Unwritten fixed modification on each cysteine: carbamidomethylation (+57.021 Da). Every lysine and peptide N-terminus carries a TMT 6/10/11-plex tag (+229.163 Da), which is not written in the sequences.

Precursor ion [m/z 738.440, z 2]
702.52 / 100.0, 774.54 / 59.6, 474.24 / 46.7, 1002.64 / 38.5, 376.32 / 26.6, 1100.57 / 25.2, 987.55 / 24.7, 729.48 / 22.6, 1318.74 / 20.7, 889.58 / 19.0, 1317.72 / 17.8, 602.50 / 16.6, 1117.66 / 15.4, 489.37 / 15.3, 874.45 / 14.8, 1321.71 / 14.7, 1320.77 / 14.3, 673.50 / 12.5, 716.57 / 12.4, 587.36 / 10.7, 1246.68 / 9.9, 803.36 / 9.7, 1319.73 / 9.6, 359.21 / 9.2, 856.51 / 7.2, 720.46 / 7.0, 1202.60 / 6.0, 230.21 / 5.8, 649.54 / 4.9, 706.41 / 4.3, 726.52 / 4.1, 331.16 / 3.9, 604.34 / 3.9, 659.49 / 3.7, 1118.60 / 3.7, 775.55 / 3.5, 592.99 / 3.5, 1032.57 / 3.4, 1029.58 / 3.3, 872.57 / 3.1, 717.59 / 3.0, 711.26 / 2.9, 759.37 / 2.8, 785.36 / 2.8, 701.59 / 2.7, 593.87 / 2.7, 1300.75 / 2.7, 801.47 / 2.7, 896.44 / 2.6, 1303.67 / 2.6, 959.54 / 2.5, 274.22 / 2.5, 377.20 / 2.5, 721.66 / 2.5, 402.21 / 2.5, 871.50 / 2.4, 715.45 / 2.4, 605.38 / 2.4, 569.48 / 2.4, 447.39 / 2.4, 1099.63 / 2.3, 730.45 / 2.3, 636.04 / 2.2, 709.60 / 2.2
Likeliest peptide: EDIDTALLK
Chance of being right: 99%
Alternative assignments: none found
Mods: only the fixed ones
Molecular formula: C60[13C]8H116N12[15N]2O21
Monoisotopic mass: 1474.8649 Da
Matched intensity: 72%
Bonds covered: 8 of 8
Protein match: Transforming growth factor-beta receptor-associated protein 1 (TGFBRAP1, Q8WUH2)
Location: 446-454
Neutral mass: 1474.865 Da
Order not shown by the fragments: none
Ions assigned: y1 = 376.32 | y2 = 489.37 | y3 = 602.50 | y4 = 673.50 | y5 = 774.54 | y6 = 889.58 | y7 = 1002.64 | y8 = 1117.66 | b1 = 359.21 | b2 = 474.24 | b3 = 587.36 | b4 = 702.52 | b5 = 803.36 | b6 = 874.45 | b7 = 987.55 | b8 = 1100.57 | y6-H2O = 871.50 | y6-NH3 = 872.57 | y8-H2O = 1099.63 | b5-H2O = 785.36 | b6-H2O = 856.51 | a1 = 331.16 | a7 = 959.54 | precursor-H2O++ = 729.48 | y1 iso1 = 377.20 | y5 iso1 = 775.55 | y8 iso1 = 1118.60

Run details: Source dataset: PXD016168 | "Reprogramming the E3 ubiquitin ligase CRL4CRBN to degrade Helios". The sample was obtained from Homo sapiens. Experimental condition: run type: fraction series; strain: Jurkat; material: cells; health: T-cell acute lymphoblastic leukemia cell line; time: 4 hours; tmt channels: vehicle (DMSO) x3, ALV1 1 µM, ALV2 1 µM; fraction: 5. The protein sample was treated with trypsin for digestion. How were the spectra acquired? On Orbitrap Fusion Lumos, using CID. The fragment scans are low resolution (about ±0.5 m/z).